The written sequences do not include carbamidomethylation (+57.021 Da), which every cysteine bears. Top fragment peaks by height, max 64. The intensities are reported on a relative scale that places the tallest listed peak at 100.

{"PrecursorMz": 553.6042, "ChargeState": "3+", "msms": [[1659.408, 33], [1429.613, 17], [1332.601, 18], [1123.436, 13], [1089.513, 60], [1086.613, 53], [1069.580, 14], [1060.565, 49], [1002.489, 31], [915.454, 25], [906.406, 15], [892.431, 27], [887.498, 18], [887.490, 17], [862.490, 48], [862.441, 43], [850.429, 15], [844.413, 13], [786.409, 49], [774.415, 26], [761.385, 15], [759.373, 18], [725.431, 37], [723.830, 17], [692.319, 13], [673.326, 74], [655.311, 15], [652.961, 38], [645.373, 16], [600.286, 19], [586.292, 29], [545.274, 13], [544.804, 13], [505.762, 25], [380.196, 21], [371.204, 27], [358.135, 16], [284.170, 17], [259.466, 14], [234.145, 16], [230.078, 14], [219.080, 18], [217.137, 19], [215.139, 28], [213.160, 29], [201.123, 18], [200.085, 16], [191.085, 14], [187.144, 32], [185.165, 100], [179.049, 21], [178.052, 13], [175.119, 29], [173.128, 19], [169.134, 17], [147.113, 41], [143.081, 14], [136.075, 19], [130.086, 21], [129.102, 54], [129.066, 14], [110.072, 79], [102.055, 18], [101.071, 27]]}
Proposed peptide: VLNDQSSELSSQHSK
P(correct): 99%
Mods: none | Formula: C67H111N21O28 | Error: +0.0 ppm | Intensity explained: 46% | Cleavages seen: 11 of 14 | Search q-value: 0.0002 | Source protein: Protein SPATA31F3 (Spata31f3, Q80YD3) | Observed mass: 1657.791 Da
Annotated peaks:
* 101.071 = imm(Q)
* 102.055 = imm(E)
* 110.072 = imm(H)
* 129.102 = y(1)-H2O
* 130.086 = y(1)-NH3
* 147.113 = y(1)
* 185.165 = a(2)
* 213.160 = b(2)
* 234.145 = y(2)
* 358.135 = internal NDQ
* 371.204 = y(3)
* 586.292 = y(5)
* 600.286 = y(11)-H2O^2
* 655.311 = y(6)-H2O
* 673.326 = y(6)
* 723.830 = y(13)^2
* 786.409 = y(7)
* 915.454 = y(8)
* 1002.489 = y(9)
* 1089.513 = y(10)
* 1332.601 = y(12)
* 1429.613 = y(13)-NH3

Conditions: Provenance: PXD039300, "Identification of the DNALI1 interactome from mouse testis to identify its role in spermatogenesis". Organism of origin: Mus musculus. Sample conditions: material: testis; genotype: wild type; treatment: anti-DNALI1 immunoprecipitation; extract: anti-DNALI1 immunoprecipitate; method: Orbitrap Fusion HCD DDA. Enzyme used for proteolysis: trypsin. The software merged each recognised isotope cluster into one peak at charge 1.